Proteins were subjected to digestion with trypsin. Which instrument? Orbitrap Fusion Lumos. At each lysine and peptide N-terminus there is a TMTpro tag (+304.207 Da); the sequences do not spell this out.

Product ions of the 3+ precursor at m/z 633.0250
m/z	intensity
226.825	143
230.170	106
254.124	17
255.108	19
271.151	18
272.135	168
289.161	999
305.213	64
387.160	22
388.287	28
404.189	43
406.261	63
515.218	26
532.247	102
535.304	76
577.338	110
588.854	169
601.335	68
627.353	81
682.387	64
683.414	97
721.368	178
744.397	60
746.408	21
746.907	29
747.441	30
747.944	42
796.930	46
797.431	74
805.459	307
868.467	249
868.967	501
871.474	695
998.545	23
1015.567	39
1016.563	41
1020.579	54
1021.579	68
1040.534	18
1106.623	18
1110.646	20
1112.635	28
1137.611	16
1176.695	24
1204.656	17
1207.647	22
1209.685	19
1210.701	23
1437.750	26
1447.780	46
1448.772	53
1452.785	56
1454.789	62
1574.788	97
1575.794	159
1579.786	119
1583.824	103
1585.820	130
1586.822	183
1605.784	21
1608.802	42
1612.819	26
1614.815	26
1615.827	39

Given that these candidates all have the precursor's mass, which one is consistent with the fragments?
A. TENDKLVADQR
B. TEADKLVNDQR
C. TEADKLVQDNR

The answer is C, TEADKLVQDNR. Ion types: b and y; matched: 3 for A, 10 for B and 13 for C.

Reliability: 0.99
Peak identities: 271.151 y(2)-H2O, 272.135 y(2)-NH3, 289.161 y(2), 305.213 cleaved tag, 387.160 y(3)-NH3, 404.189 y(3), 406.261 b(1), 515.218 y(4)-NH3, 532.247 y(4), 535.304 b(2), 577.338 b(5)++, 588.854 y(7)++, 627.353 prec-NH3+++, 683.414 b(7)++, 721.368 b(4), 744.397 y(6), 746.408 y(10)++, 746.907 y(10)++ 13C, 747.441 b(8)++, 747.944 b(8)++ 13C, 1176.695 y(7)